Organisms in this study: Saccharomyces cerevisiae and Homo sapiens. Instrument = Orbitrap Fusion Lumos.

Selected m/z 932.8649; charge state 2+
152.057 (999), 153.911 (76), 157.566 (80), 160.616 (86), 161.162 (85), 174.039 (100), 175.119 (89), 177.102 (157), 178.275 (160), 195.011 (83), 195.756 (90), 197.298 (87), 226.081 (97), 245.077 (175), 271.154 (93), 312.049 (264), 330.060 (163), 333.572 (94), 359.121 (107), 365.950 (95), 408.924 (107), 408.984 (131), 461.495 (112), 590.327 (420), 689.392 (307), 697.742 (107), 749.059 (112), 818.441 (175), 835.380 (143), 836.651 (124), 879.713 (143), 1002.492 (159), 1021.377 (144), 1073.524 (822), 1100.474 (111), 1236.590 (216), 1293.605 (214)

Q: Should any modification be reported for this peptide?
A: Reportable modification: yes; phosphorylation on S8.

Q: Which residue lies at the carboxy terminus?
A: Arginine (R)

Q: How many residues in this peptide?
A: Its length is 17 residues.

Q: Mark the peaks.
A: 175.12 = y1 | 590.33 = y6 | 689.39 = y7 | 818.44 = y8 | 1100.47 = y10 | 245.08 = b2 | 359.12 = b3 | 1002.49 = y10-H3PO4 | 1073.52 = y11-H3PO4 | 1236.59 = y12-H3PO4 | 1293.61 = y13-H3PO4

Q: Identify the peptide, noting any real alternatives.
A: DENDGYAS[+79.9663]DEVGGTLSR, confident, 99%

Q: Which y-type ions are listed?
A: y1, y6, y7, y8 and y10.

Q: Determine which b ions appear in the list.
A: b2 and b3.

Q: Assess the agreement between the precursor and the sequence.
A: That is an error of -0.4 ppm, since the calculated m/z is 932.8653.